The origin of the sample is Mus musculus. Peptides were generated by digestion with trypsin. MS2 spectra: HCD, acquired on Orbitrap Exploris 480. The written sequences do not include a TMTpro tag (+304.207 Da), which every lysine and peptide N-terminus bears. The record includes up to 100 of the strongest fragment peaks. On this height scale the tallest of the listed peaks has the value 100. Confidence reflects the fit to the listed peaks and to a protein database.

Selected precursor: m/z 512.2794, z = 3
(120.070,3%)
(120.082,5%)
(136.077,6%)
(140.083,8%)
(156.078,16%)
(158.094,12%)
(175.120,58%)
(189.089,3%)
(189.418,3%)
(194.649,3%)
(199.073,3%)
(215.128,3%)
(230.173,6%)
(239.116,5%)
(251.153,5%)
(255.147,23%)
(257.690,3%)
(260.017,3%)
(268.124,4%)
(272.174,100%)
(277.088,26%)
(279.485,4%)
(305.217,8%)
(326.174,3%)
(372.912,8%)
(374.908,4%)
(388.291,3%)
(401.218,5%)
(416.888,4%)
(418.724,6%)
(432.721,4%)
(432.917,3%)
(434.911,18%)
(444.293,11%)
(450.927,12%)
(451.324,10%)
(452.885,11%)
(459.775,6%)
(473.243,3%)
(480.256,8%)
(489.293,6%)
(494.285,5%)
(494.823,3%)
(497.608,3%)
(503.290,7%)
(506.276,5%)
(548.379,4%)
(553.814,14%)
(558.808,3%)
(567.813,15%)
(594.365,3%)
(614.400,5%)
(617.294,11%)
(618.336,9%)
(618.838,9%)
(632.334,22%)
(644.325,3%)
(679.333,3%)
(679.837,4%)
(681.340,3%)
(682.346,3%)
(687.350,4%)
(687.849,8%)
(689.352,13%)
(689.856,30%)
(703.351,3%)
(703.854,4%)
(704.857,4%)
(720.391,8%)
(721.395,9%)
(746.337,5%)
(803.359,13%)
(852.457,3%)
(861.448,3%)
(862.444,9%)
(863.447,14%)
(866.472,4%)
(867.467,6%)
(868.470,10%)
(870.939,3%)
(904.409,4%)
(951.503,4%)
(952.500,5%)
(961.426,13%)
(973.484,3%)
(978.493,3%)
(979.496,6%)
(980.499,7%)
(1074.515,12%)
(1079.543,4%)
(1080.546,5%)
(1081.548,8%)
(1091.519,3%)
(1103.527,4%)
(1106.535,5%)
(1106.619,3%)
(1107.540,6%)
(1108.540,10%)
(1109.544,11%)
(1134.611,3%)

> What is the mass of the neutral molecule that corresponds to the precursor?
Computed: 1533.816 Da. Method: (m/z − 1.00728) × 3.

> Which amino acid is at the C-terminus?
That is arginine (R).

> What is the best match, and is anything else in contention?
RLGTGESEEPR 99%

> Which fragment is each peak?
175.120 y1
272.174 y2
401.218 y3
617.294 y5
746.337 y6
803.359 y7
904.409 y8
961.426 y9
1074.515 y10
459.775 b6^2+
503.290 b7^2+
1134.611 b8
567.813 b8^2+
632.334 b9^2+
158.094 y1-NH3
255.147 y2-NH3
614.400 b3-NH3
494.285 b7-H2O^2+
558.808 b8-H2O^2+
1106.619 a8
506.276 prec-H2O^3+
305.217 intact tag

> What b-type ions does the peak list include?
b6, b7, b8 and b9.

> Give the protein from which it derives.
182 kDa tankyrase-1-binding protein (Tnks1bp1, P58871), residues 1201 to 1211.

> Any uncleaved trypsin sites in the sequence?
Yes; the enzyme missed 1, after R1.